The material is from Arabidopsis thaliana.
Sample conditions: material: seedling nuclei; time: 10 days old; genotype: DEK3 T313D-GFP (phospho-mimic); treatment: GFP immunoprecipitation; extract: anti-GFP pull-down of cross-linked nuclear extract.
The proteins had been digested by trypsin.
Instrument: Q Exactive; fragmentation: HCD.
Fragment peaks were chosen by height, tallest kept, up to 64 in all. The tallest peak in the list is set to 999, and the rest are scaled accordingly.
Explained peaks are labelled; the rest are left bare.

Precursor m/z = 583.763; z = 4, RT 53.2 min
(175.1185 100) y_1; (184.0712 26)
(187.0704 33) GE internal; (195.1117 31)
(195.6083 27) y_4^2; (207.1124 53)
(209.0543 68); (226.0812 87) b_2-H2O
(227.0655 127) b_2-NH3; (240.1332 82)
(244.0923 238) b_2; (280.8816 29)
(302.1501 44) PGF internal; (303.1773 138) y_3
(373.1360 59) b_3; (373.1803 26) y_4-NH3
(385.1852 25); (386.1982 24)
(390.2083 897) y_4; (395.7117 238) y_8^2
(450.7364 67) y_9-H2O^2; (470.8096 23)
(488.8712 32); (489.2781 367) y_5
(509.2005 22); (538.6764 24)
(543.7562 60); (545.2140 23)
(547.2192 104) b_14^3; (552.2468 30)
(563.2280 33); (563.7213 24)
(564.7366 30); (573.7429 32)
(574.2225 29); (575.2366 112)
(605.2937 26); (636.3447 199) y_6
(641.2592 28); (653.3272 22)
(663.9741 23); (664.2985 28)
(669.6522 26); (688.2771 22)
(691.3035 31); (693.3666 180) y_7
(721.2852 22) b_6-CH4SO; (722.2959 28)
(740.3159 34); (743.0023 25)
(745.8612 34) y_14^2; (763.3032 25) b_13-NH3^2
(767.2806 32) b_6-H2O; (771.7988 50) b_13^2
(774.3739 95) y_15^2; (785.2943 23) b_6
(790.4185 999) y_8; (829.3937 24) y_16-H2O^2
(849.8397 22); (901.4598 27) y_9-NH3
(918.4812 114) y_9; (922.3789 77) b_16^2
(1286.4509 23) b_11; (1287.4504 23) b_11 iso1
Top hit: DQEM(ox)HQGGEEEKQPGFVSGAR 98%
Chemical formula: C95H146N30O37S
Calculated mass: 2331.0186 Da
Explained intensity: 80%
Backbone bonds with an ion: 13 of 20
Measured neutral mass: 2331.023 Da